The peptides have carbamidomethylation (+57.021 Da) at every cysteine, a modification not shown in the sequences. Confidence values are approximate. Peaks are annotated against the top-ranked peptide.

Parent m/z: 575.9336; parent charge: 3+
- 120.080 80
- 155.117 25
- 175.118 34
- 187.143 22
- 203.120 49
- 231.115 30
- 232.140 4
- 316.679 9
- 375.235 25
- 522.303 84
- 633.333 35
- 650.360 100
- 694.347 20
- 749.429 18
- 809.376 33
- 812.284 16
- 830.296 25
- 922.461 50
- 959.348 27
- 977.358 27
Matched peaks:
175.12 y1 +R
375.24 y3 +SL
522.30 y4 +F
650.36 y5 +Q
749.43 y6 +V
830.30 b7
977.36 b8 +F
633.33 y5-NH3
316.68 y5-H2O^2
812.28 b7-H2O
959.35 b8-H2O
120.08 F immonium
Sequence: M[Oxidation]AEHDETFVQFSLR (uncertain) or MTEHDESFVQFSLR (outside chance)
The evidence is split between these peptides.
Measured neutral mass: 1724.779 Da

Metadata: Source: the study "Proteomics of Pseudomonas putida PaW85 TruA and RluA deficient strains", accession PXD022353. Organism of origin: Pseudomonas putida KT2440. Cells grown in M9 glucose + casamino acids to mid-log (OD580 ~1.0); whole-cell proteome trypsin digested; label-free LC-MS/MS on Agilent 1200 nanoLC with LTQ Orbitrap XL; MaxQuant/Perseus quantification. The proteins had been digested by trypsin. Spectrometer: LTQ Orbitrap XL.